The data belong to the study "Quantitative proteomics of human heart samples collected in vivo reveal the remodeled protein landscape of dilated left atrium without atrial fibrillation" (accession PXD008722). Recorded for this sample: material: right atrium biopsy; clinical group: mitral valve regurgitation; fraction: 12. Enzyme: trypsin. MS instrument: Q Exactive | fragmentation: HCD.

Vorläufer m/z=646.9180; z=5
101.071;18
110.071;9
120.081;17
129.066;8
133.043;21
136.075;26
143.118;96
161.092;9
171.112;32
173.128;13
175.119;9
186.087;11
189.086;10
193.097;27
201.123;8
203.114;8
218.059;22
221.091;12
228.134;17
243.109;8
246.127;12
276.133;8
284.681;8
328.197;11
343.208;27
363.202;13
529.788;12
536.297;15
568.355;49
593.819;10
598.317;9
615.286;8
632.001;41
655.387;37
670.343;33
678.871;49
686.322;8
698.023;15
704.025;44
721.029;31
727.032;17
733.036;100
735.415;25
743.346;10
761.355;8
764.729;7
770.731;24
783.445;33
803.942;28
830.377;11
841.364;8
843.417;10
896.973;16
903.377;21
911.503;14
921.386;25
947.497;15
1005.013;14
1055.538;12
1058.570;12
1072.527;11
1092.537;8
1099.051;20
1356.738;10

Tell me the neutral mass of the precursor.
3229.554 Da, found by subtracting 1.00728 from the m/z and multiplying the difference by 5.

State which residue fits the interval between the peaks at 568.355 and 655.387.
The residue matching the gap of 87.032 is serine (S), residue mass 87.032.

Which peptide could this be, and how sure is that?
1) GIGYGQGAGC[Carbamidomethyl]LSTDTGEHLGLQFQQSPKPAR [high, 99%]

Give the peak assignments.
175.12,y1
343.21,y3
568.36,y5
284.68,y5^2
655.39,y6
328.20,y6^2
783.45,y7
911.50,y8
1058.57,y9
529.79,y9^2
593.82,y10^2
1356.74,y12
678.87,y12^2
735.42,y13^2
803.94,y14^2
536.30,y14^3
896.97,y16^2
598.32,y16^3
947.50,y17^2
632.00,y17^3
1005.01,y18^2
670.34,y18^3
1055.54,y19^2
704.03,y19^3
1099.05,y20^2
733.04,y20^3
770.73,y21^3
171.11,b2
228.13,b3
761.36,b9
921.39,b10
615.29,b7-18
686.32,b8-18
743.35,b9-18
903.38,b10-18
143.12,a2
129.07,internal GA
161.09,internal ST-28
173.13,internal LS-28
186.09,internal GQ
189.09,internal ST
193.10,internal GY-28
201.12,internal LS
218.06,internal GC[Carbamidomethyl]
221.09,internal GY
243.11,internal GQG
276.13,internal QF
101.07,Imm-Q
110.07,Imm-H
120.08,Imm-F
133.04,Imm-C(cam)
136.08,Imm-Y